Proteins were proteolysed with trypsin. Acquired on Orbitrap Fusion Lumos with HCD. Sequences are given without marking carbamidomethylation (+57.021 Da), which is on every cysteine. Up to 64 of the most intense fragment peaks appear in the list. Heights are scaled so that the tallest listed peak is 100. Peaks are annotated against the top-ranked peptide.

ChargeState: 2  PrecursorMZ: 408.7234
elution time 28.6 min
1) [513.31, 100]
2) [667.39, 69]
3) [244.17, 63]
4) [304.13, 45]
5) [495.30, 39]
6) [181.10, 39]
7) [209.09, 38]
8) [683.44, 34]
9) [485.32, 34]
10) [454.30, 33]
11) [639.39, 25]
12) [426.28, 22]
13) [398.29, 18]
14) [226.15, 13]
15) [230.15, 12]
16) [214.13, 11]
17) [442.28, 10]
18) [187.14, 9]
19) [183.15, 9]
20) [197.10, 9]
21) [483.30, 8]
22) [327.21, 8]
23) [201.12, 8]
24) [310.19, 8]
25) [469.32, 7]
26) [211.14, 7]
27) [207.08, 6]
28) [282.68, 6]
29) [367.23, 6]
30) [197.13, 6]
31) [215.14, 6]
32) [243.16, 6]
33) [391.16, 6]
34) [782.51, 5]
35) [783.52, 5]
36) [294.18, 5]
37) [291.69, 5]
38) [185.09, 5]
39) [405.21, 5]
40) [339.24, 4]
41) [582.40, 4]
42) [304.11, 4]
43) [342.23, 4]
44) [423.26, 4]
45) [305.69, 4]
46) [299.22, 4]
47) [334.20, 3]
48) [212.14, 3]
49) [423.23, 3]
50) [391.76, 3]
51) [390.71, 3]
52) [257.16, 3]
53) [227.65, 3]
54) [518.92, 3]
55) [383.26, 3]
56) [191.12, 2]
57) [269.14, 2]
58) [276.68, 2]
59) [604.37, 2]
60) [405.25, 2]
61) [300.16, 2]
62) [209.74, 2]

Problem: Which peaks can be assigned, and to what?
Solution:
  207.08 y2 +GM
  304.13 y3 +P
  391.16 y4 +S
  214.13 b2 +GR
  327.21 b3 +L
  426.28 b4 +V
  513.31 b5 +S
  257.16 b5^2+
  305.69 b6^2+ +P
  667.39 b7 +G
  334.20 b7^2+
  197.10 b2-NH3
  310.19 b3-NH3
  495.30 b5-H2O
  299.22 a3
  398.29 a4
  485.32 a5
  639.39 a7
  185.09 internal-SP

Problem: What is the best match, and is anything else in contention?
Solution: GRLVSPGM
P(correct): 0.99

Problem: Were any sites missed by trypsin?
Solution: The sequence shows 1: after R2.